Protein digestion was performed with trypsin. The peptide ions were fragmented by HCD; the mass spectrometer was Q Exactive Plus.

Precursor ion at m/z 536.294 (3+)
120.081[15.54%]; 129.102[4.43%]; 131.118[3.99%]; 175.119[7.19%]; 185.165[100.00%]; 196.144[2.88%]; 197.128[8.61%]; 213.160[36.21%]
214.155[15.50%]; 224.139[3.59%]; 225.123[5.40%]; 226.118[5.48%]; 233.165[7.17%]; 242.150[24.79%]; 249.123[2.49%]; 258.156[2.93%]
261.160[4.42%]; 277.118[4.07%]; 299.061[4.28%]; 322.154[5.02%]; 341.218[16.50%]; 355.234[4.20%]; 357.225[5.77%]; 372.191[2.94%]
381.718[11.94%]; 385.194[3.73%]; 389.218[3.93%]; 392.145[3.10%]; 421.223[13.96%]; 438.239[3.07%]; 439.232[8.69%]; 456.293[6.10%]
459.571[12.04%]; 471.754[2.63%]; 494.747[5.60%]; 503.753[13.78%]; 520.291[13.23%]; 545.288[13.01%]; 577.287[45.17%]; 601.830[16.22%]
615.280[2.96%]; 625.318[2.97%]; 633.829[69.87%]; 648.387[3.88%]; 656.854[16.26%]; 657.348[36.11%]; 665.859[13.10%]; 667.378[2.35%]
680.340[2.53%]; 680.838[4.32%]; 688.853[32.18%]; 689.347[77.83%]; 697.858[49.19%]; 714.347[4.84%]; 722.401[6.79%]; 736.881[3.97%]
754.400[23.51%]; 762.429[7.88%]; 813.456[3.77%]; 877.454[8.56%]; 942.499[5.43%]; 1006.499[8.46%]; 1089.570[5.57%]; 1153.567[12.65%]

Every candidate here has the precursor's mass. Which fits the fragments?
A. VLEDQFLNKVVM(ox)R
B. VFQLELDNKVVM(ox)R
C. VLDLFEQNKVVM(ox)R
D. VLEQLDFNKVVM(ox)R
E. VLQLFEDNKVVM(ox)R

Chosen: E (VLQLFEDNKVVM(ox)R).

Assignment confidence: high, 99%
Peak annotations: 120.081 immonium F, 175.119 y1, 185.165 a2, 213.160 b2, 214.155 int LQ-CO, 233.165 int LF-CO, 242.150 int LQ, 249.123 int FE-CO, 258.156 y2-CH4SO, 261.160 int LF, 277.118 int FE, 322.154 y2, 341.218 b3, 355.234 int LQL, 357.225 y3-CH4SO, 381.718 y6^2, 389.218 int QLF, 392.145 int FED, 421.223 y3, 439.232 y7^2, 456.293 y4-CH4SO, 471.754 y8-CH4SO^2, 494.747 y8-H2O^2, 503.753 y8^2, 520.291 y4, 545.288 y9-CH4SO^2, 577.287 y9^2, 601.830 y10-CH4SO^2, 625.318 y10-NH3^2, 633.829 y10^2, 648.387 y5, 665.859 y11-CH4SO^2, 688.853 y11-H2O^2, 689.347 y11-NH3^2, 697.858 y11^2, 722.401 y12-CH4SO^2, 754.400 y12^2, 762.429 y6, 813.456 y7-CH4SO, 877.454 y7, 942.499 y8-CH4SO, 1006.499 y8, 1089.570 y9-CH4SO, 1153.567 y9